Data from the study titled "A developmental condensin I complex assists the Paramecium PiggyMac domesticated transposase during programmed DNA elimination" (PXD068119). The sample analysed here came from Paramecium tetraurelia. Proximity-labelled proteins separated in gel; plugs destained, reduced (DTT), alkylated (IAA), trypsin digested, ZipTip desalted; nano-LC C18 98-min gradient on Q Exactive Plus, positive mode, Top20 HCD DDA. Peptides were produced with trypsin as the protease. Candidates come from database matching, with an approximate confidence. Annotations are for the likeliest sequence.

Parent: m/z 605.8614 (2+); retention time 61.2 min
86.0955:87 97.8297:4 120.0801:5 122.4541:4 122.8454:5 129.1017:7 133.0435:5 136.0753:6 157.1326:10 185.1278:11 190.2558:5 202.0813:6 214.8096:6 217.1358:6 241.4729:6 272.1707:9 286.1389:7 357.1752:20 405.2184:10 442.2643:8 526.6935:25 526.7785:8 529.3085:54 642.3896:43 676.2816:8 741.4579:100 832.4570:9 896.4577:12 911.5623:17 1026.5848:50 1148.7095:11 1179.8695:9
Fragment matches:
y_7 741.4579
Imm-L/I 86.0955
y_5 529.3085
y_10 1026.5848
y_6 642.3896
b_4 357.1752
y_9 911.5623
b_2 185.1278
a_2 157.1326
y_2 272.1707
int DGI 286.1389
Peptide call: IADGIVLGSIPR
Assignment confidence: very high
Runners-up: nothing close
Elemental formula: C54H95N15O16 | Calculated monoisotopic mass: 1209.7081 Da | Precursor mass error: +0.1 ppm | Matched intensity: 71% | Cleavages seen: 7 of 11 | From protein: PARP1-like PADR1 domain-containing protein (GSPATT00008495001, A0CMJ9) | Position in protein: 176-187 | Order not shown by the fragments: I1-A2, G8-I10, P11-R12